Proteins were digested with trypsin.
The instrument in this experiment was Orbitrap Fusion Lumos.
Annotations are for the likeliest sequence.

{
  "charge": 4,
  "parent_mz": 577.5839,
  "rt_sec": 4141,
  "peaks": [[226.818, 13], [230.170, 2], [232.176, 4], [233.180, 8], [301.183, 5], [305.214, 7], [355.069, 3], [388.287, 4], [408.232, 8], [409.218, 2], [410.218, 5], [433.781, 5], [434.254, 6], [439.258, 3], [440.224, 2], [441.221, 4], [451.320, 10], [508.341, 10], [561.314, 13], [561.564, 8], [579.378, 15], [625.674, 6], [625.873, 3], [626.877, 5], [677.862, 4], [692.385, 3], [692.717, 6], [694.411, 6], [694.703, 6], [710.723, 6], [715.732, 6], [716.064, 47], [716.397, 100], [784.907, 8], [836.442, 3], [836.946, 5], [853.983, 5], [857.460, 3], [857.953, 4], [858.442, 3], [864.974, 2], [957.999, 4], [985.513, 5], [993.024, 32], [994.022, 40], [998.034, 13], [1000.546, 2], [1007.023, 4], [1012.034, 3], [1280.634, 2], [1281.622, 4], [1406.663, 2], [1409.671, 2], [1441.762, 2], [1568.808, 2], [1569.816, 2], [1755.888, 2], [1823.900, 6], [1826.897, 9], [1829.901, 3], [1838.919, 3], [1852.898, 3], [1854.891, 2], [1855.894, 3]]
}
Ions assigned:
ion	m/z
y1	451.320
y2	508.341
y3	579.378
y5^2	408.232
y10	1441.762
b1	434.254
b2^2	433.781
b5^2	625.873
b9^2	864.974
whole tag	305.214
Top candidate: (+304.21)-EK(+304.21)PTWLEVDAGK(+304.21) and a sodium ion in place of a proton (+21.982 Da), position not fixed by the fragments
Probability correct: 0.90
Lower-ranked matches: none